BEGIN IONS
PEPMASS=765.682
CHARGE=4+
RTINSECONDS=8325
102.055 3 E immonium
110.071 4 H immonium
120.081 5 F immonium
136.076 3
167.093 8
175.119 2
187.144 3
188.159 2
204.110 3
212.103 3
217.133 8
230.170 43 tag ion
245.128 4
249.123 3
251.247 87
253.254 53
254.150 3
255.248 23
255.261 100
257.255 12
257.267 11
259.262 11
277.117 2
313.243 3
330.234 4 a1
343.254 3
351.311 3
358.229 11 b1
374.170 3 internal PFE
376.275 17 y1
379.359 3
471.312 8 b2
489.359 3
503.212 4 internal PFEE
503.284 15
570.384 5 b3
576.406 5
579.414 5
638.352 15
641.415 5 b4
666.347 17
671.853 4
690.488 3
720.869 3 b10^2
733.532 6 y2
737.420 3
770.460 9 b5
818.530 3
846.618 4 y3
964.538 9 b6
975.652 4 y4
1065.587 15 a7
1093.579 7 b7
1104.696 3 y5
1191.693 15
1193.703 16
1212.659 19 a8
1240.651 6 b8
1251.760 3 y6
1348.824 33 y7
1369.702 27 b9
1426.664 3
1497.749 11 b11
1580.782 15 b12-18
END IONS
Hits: {"[+229.1629]-QIVAEH[+57.0215]EFEAGTLPFEELK[+229.1629]K[+229.1629]": "good, 90%"}
Modified residues: a TMT 6/10/11-plex tag on the N-terminus, carbamidomethylation on H6, a TMT 6/10/11-plex tag on K19 and a TMT 6/10/11-plex tag on K20
Elemental formula: C132[13C]12H226N29[15N]3O40
Calculated monoisotopic mass: 3058.6948 Da
Intensity explained: 38%
Cleavages seen: 18 of 19
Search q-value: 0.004
Measured neutral mass: 3058.699 Da

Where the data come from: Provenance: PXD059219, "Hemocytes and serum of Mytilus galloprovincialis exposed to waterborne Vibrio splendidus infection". The sample was obtained from Mytilus galloprovincialis. Conditions of this sample: run type: fraction series; material: hemocytes; tmt mix: 5 control and 5 Vibrio splendidus infected pools; fraction: high pH fraction 5. Protease: trypsin. Acquired on LTQ Orbitrap Elite.